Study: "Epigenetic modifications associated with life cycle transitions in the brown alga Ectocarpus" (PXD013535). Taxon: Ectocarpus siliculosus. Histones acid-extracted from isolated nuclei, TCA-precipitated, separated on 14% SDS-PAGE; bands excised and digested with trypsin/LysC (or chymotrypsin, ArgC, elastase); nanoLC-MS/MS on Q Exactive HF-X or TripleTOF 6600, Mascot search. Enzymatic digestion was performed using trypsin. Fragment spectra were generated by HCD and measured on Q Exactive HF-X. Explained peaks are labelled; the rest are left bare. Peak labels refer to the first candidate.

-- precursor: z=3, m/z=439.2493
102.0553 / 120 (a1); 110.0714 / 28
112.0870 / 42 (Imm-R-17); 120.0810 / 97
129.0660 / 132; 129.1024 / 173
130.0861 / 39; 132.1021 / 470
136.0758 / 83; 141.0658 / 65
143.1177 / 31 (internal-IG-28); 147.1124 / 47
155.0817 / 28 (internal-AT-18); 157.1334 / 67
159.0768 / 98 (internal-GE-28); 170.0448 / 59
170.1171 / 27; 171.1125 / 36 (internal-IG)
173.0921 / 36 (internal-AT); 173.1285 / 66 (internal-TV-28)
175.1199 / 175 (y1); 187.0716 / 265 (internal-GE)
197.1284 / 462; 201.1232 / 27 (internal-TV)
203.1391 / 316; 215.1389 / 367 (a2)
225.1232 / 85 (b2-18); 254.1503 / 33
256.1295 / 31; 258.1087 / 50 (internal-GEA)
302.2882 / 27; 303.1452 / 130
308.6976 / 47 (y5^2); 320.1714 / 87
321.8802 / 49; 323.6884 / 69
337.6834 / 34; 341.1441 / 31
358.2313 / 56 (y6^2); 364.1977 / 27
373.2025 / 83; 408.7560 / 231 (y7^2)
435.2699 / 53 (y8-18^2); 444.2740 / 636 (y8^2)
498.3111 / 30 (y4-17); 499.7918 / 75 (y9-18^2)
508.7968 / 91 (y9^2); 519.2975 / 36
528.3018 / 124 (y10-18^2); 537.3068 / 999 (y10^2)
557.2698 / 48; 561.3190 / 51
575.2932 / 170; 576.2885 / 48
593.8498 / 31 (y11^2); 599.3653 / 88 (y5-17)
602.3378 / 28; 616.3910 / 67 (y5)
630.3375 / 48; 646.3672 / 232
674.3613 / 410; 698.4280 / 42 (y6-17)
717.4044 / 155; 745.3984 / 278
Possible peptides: {"EIGEATVTALRR": "99%"}
Molecular formula: C55H98N18O19; Mass error: +0.4 ppm; Explained intensity: 49%; Bonds covered: 8 of 11; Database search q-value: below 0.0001; Precursor neutral mass: 1314.726 Da; Stretches of unproven order: T8-R11